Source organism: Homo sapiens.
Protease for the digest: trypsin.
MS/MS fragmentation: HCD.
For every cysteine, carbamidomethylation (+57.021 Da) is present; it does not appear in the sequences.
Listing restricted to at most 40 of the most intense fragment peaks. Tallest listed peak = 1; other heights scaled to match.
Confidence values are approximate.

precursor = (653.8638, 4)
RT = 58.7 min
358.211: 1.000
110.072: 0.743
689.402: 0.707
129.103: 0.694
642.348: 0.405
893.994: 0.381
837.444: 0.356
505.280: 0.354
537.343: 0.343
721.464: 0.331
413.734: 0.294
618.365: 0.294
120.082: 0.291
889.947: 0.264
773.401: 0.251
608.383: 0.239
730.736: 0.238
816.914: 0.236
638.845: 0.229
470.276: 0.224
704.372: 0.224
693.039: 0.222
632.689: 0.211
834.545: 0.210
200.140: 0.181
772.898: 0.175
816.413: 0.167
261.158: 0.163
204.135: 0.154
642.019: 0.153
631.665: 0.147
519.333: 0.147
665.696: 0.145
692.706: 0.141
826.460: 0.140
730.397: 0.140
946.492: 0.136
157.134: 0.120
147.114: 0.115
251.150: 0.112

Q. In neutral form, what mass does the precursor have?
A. The m/z less the proton mass (1.00728), all multiplied by 4, is 2611.426 Da.

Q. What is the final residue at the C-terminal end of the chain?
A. It is lysine (K).

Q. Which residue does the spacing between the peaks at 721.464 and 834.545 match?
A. With a residue mass of 113.084, leucine or isoleucine (L/I) matches the gap of 113.081.

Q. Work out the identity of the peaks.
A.
y4+ 358.211
imm H 110.072
y7+ 689.402
y1-H2O+ 129.103
b16++ 893.994
b15++ 837.444
y5+ 505.280
b5+ 537.343
b7+ 721.464
y8++ 413.734
y6+ 618.365
imm F 120.082
y16++ 889.947
y14++ M+1 773.401
b6+ 608.383
y20+++ M+1 730.736
y15++ M+1 816.914
y12++ 638.845
y9++ 470.276
y13++ 704.372
y19+++ M+1 693.039
b8+ 834.545
AK internal 200.140
y14++ 772.898
y15++ 816.413
y3+ 261.158
y2+ 204.135
b17+++ 642.019
b5-H2O+ 519.333
b18+++ 665.696
y19+++ 692.706
y8+ 826.460
y20+++ 730.397
y17++ 946.492
y1+ 147.114
LH internal 251.150

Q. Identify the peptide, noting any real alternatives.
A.
1. [-17.0265]-QLAKLAIIFSHMHAELHALFPGGK - 99%